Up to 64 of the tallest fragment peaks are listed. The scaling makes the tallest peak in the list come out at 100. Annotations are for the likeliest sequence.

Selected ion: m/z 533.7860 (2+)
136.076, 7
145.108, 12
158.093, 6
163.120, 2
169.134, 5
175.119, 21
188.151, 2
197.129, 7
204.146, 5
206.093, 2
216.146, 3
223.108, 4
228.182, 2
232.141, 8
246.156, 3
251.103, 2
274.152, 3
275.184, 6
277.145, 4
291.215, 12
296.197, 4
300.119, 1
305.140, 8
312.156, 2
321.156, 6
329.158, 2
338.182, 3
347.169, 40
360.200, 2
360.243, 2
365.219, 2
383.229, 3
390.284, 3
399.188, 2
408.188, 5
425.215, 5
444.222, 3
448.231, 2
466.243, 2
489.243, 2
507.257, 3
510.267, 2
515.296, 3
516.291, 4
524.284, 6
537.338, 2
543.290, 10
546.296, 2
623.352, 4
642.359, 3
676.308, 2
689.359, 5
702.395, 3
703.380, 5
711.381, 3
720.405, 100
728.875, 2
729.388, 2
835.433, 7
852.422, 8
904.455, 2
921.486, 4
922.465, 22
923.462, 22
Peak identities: y1 +R = 175.119, y2 +Y = 338.182, y3 +S = 425.215, y4 +V = 524.284, y5 +V = 623.352, y6 +P = 720.405, y7 +D = 835.433, b1 +[iTRAQ4plex]-S = 232.141, b2 +D = 347.169, b3 +P = 444.222, b4 +V = 543.290, b5 +V = 642.359, b6 +S = 729.388, y1-NH3 = 158.093, y2-NH3 = 321.156, y3-NH3 = 408.188, y4-NH3 = 507.257, y6-H2O = 702.395, y6-NH3 = 703.380, b2-H2O = 329.158, b6-H2O = 711.381, a1 = 204.146, a4 = 515.296, int PV-CO = 169.134, int PV = 197.129, int SY-CO = 223.108, int SY = 251.103, int PVV = 296.197, int DPV = 312.156, int PVVS = 383.229, int PVVSY = 546.296, immonium Y = 136.076, cleaved tag = 145.108
Rank 1: [iTRAQ4plex]-SDPVVSYR
Reliability: 99%
Runners-up: none in contention
Modifications: an iTRAQ 4-plex tag on the N-terminus
Error: -0.2 ppm
Share of listed intensity explained: 68%
Backbone bonds with an ion: 7 of 7
From protein: Elongation factor 2 (Eef2, P58252)
Position in protein: 573-580
Residues the ladder does not order: none

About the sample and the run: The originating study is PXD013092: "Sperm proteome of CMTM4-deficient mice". Taxonomy: Mus musculus. Recorded for this sample: material: sperm; itraq mix: Cmtm4 knockout and wild type. Proteolysis was carried out with trypsin. Note that the instrument was Q Exactive.